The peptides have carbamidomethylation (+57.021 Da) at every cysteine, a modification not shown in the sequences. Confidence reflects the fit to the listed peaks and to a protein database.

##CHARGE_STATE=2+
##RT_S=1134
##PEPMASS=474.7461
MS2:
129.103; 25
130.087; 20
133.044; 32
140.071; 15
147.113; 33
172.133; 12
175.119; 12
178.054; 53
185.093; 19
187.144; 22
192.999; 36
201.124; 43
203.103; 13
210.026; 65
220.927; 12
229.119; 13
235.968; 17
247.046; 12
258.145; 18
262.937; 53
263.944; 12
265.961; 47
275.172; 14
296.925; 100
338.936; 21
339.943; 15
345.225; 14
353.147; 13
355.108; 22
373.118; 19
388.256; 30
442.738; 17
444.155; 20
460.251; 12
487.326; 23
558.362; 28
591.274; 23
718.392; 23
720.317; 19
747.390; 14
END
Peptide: ETCAVLQK - secure, 99%
Chemical formula: C39H69N11O14S
Error: +3.2 ppm
Explained intensity: 29%
Source protein: Ligand-dependent nuclear receptor corepressor-like protein (LCORL, Q8N3X6)
Residues: 341-348
Organism: Homo sapiens
Observed mass: 947.478 Da
Order not shown by the fragments: E1-T2
Peaks accounted for:
y1-H2O 129.103
y1-NH3 130.087
Imm-C(cam) 133.044
y1 147.113
a2 203.103
y2-NH3 258.145
y2 275.172
b3-H2O 373.118
y3 388.256
b4-H2O 444.155
y4 487.326
y5 558.362
y6 718.392

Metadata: The specimen is from Homo sapiens. Sample details: strain: NB4; material: cells; extract: neutravidin pulldown of biotinylated proteins; method: BioID, label-free DDA, Q Exactive HF-X. Peptides were generated by digestion with trypsin. Fragmentation was done with HCD.